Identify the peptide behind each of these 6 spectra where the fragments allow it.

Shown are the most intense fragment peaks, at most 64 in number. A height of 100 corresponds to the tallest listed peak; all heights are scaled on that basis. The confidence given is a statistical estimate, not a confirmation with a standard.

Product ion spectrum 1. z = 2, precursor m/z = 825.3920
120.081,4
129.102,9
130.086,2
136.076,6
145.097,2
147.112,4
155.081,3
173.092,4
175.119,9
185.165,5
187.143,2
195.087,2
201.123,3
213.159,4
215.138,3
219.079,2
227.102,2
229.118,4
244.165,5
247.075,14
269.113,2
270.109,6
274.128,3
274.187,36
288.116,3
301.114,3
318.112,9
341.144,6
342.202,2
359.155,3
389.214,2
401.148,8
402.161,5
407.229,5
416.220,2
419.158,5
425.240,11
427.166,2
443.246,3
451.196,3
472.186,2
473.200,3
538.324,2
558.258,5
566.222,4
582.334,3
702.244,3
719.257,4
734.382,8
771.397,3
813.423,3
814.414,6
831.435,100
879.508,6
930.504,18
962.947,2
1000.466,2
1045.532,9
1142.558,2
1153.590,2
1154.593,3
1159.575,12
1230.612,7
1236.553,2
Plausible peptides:
1) MDATANDVPPTFDVR via the M+1 peak | fairly high, 90%
Formula: C70H109N19O25S
Intensity explained: 67%
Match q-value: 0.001
Precursor neutral mass: 1648.769 Da (M+1 peak)
Labelled peaks:
120.081,4 immonium F
129.102,9 unknown
130.086,2 unknown
136.076,6 unknown
145.097,2 internal-AT-CO
147.112,4 unknown
155.081,3 internal-AT-H2O
173.092,4 internal-AT
175.119,9 y1
185.165,5 unknown
187.143,2 unknown
195.087,2 unknown
201.123,3 unknown
213.159,4 unknown
215.138,3 unknown
219.079,2 a2
227.102,2 unknown
229.118,4 unknown
244.165,5 unknown
247.075,14 b2
269.113,2 unknown
270.109,6 unknown
274.128,3 unknown
274.187,36 y2
288.116,3 unknown
301.114,3 internal-AND
318.112,9 b3
341.144,6 unknown
342.202,2 unknown
359.155,3 internal-DATA
389.214,2 y3
401.148,8 b4-H2O
402.161,5 internal-TAND
407.229,5 unknown
416.220,2 y7^2
419.158,5 b4
425.240,11 unknown
427.166,2 unknown
443.246,3 unknown
451.196,3 unknown
472.186,2 b5-H2O
473.200,3 unknown
538.324,2 unknown
558.258,5 internal-PPTFD
566.222,4 unknown
582.334,3 unknown
702.244,3 b7-NH3
719.257,4 unknown
734.382,8 y6
771.397,3 unknown
813.423,3 y7-H2O
814.414,6 y7-NH3
831.435,100 y7
879.508,6 unknown
930.504,18 y8
962.947,2 unknown
1000.466,2 unknown
1045.532,9 y9
1142.558,2 unknown
1153.590,2 unknown
1154.593,3 unknown
1159.575,12 y10
1230.612,7 y11
1236.553,2 unknown

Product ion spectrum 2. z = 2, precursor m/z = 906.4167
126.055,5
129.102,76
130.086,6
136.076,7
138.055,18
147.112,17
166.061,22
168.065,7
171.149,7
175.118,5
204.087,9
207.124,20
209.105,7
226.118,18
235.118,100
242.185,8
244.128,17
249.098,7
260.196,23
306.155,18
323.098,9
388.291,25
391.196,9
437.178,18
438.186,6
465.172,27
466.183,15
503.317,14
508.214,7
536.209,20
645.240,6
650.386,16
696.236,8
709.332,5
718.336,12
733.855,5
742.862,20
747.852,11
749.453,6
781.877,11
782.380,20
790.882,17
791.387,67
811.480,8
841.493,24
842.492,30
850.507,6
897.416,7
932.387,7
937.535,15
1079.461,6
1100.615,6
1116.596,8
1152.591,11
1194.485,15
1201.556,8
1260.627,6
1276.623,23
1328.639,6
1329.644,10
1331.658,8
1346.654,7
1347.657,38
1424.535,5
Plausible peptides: unknown
Precursor neutral mass: 1810.819 Da

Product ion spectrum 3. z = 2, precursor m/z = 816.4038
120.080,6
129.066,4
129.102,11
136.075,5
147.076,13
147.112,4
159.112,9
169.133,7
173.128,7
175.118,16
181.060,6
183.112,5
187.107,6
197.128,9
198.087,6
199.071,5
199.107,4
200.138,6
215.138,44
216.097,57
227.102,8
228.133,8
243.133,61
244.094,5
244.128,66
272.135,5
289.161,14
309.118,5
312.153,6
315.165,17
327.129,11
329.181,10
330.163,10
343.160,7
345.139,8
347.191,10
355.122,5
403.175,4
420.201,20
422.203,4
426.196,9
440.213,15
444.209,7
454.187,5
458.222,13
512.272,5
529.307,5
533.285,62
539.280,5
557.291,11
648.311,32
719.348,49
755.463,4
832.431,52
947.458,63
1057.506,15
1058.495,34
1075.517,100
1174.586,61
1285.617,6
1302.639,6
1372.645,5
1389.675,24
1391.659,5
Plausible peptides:
1) LESQVQDLADLMNR | high, 99%
Formula: C67H114N20O25S
Intensity explained: 78%
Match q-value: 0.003
Protein: Uncharacterized protein (5564091, A0A6I8U691)
Precursor neutral mass: 1630.793 Da
Labelled peaks:
120.080,6 unknown
129.066,4 unknown
129.102,11 unknown
136.075,5 unknown
147.076,13 unknown
147.112,4 unknown
159.112,9 unknown
169.133,7 unknown
173.128,7 unknown
175.118,16 y1
181.060,6 unknown
183.112,5 unknown
187.107,6 unknown
197.128,9 unknown
198.087,6 internal-SQ-H2O
199.071,5 unknown
199.107,4 unknown
200.138,6 internal-QV-CO
215.138,44 a2
216.097,57 internal-SQ
227.102,8 unknown
228.133,8 internal-QV
243.133,61 b2
244.094,5 internal-QD
244.128,66 unknown
272.135,5 y2-NH3
289.161,14 y2
309.118,5 unknown
312.153,6 b3-H2O
315.165,17 internal-SQV
327.129,11 internal-ESQ-H2O
329.181,10 unknown
330.163,10 b3
343.160,7 internal-VQD
345.139,8 internal-ESQ
347.191,10 unknown
355.122,5 unknown
403.175,4 y3-NH3
420.201,20 y3
422.203,4 unknown
426.196,9 unknown
440.213,15 b4-H2O
444.209,7 internal-ESQV
454.187,5 unknown
458.222,13 b4
512.272,5 unknown
529.307,5 unknown
533.285,62 y4
539.280,5 b5-H2O
557.291,11 b5
648.311,32 y5
719.348,49 y6
755.463,4 unknown
832.431,52 y7
947.458,63 y8
1057.506,15 y9-H2O
1058.495,34 y9-NH3
1075.517,100 y9
1174.586,61 y10
1285.617,6 y11-NH3
1302.639,6 y11
1372.645,5 y12-NH3
1389.675,24 y12
1391.659,5 unknown

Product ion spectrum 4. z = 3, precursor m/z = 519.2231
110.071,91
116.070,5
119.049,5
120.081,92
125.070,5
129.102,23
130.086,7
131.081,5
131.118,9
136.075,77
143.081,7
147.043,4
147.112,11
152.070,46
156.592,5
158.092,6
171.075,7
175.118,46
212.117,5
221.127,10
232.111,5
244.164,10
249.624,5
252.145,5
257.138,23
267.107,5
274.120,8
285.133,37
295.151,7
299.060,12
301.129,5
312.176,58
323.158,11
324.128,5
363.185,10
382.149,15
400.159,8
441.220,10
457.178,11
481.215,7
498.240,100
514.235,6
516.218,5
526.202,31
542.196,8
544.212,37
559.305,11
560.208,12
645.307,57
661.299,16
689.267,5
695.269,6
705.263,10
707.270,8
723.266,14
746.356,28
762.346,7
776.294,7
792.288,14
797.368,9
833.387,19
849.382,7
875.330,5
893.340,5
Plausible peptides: unidentified
Precursor neutral mass: 1554.647 Da

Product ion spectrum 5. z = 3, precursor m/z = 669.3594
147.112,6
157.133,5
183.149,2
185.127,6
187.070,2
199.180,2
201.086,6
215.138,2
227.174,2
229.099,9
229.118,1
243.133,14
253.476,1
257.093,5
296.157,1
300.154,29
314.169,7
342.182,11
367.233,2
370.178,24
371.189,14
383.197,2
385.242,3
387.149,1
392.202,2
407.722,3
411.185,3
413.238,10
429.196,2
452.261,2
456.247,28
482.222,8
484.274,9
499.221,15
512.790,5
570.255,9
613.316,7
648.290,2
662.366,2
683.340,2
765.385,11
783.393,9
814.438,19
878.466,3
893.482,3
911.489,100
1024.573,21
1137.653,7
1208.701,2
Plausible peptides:
1) C(pyrocam)LIEALDAILPPTRPTDK | medium, 75%
2) something else | very low, 25%
Precursor neutral mass: 2005.056 Da
Labelled peaks:
147.112,6 y1
157.133,5 internal-AL-CO
183.149,2 unknown
185.127,6 internal-AL
187.070,2 internal-DA
199.180,2 internal-LI-CO
201.086,6 internal-EA
215.138,2 internal-IE-CO
227.174,2 internal-LI
229.099,9 a2
229.118,1 internal-LD
243.133,14 internal-IE
253.476,1 unknown
257.093,5 b2
296.157,1 internal-PPT
300.154,29 internal-ALD
314.169,7 internal-IEA
342.182,11 a3
367.233,2 unknown
370.178,24 b3
371.189,14 internal-ALDA
383.197,2 unknown
385.242,3 unknown
387.149,1 unknown
392.202,2 unknown
407.722,3 y7^2
411.185,3 unknown
413.238,10 internal-LDAI
429.196,2 internal-EALD
452.261,2 internal-PPTR
456.247,28 y8^2
482.222,8 unknown
484.274,9 unknown
499.221,15 b4
512.790,5 y9^2
570.255,9 b5
613.316,7 unknown
648.290,2 unknown
662.366,2 y12^2
683.340,2 b6
765.385,11 unknown
783.393,9 unknown
814.438,19 y7
878.466,3 unknown
893.482,3 y8-H2O
911.489,100 y8
1024.573,21 y9
1137.653,7 y10
1208.701,2 y11

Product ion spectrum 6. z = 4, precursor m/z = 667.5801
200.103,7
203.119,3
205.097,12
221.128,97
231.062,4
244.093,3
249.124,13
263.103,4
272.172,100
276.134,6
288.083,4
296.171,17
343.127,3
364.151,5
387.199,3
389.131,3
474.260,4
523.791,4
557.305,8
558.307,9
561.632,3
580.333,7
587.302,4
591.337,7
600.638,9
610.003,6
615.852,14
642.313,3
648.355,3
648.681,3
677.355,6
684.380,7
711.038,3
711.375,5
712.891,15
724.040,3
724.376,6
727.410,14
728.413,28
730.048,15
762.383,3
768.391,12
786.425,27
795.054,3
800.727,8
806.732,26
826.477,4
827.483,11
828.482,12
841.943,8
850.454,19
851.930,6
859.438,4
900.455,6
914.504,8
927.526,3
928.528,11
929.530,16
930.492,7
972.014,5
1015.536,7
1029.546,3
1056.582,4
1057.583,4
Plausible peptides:
1) TFDDGTSDKQFGHALVAGIDRYPR via the M+1 peak | high, 99%
Formula: C117H176N34O38
Intensity explained: 70%
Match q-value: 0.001
Precursor neutral mass: 2666.291 Da (M+1 peak)
Labelled peaks:
200.103,7 unknown
203.119,3 unknown
205.097,12 internal-FG
221.128,97 a2
231.062,4 internal-DD
244.093,3 unknown
249.124,13 b2
263.103,4 internal-FD
272.172,100 y2
276.134,6 internal-QF
288.083,4 internal-DDG
296.171,17 y4^2
343.127,3 unknown
364.151,5 b3
387.199,3 unknown
389.131,3 internal-DDGT
474.260,4 y8^2
523.791,4 y9^2
557.305,8 unknown
558.307,9 unknown
561.632,3 unknown
580.333,7 y10^2
587.302,4 unknown
591.337,7 y4
600.638,9 unknown
610.003,6 y16^3
615.852,14 y11^2
642.313,3 unknown
648.355,3 unknown
648.681,3 unknown
677.355,6 y18^3
684.380,7 y12^2
711.038,3 y19^3
711.375,5 y19^3+i
712.891,15 y13^2
724.040,3 unknown
724.376,6 unknown
727.410,14 unknown
728.413,28 unknown
730.048,15 y20^3
762.383,3 unknown
768.391,12 y21^3
786.425,27 y14^2
795.054,3 unknown
800.727,8 unknown
806.732,26 y22^3
826.477,4 unknown
827.483,11 unknown
828.482,12 unknown
841.943,8 y15-NH3^2
850.454,19 y15^2
851.930,6 unknown
859.438,4 y7-NH3
900.455,6 unknown
914.504,8 y16^2
927.526,3 unknown
928.528,11 unknown
929.530,16 unknown
930.492,7 unknown
972.014,5 y17^2
1015.536,7 y18^2
1029.546,3 y9-NH3
1056.582,4 unknown
1057.583,4 unknown

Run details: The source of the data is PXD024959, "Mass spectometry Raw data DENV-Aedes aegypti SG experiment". Organisms in this study: Aedes aegypti and Dengue virus. Digestion enzyme: trypsin.